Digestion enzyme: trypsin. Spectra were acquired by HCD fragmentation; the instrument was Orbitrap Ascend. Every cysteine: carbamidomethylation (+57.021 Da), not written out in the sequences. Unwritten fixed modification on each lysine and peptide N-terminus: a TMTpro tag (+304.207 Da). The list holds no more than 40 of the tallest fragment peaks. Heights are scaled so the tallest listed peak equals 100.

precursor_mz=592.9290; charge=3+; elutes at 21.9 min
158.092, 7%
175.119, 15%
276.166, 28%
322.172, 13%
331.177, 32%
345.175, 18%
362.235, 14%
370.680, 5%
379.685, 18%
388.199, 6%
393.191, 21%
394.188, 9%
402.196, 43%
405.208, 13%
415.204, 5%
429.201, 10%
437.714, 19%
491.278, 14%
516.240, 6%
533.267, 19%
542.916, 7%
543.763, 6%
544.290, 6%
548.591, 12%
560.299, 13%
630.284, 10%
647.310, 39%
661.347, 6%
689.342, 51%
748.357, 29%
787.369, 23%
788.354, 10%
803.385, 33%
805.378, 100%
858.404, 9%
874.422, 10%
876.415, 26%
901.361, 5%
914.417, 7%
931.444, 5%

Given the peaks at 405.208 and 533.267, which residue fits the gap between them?
The difference is 128.059, which corresponds to glutamine (Q), residue mass 128.059.

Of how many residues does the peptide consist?
Number of residues: 13.

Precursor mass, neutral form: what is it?
1775.765 Da, where the mass equals 3 times (m/z − 1.00728).

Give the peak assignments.
158.092 -> y1-NH3 | 175.119 -> y1 | 276.166 -> y2 | 362.235 -> b1 | 394.188 -> y7-H2O^2+ | 405.208 -> y3 | 491.278 -> b2 | 516.240 -> y4-NH3 | 533.267 -> y4 | 560.299 -> b3-H3PO4 | 630.284 -> a3 | 647.310 -> y5 | 689.342 -> b4-H3PO4 | 748.357 -> y6 | 787.369 -> y7-H2O | 788.354 -> y7-NH3 | 803.385 -> b5-H3PO4 | 805.378 -> y7 | 858.404 -> y8-H2O | 874.422 -> b6-H3PO4 | 876.415 -> y8 | 901.361 -> b5 | 931.444 -> b7-H3PO4

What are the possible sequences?
GES[+79.9663]ENAGTNQETR [99%]

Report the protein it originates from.
Serine/arginine-rich splicing factor 4 (SRSF4, Q08170), residues 429 to 441.

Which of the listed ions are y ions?
y1, y2, y3, y4, y5, y6, y7 and y8.

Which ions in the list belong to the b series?
b1, b2 and b5.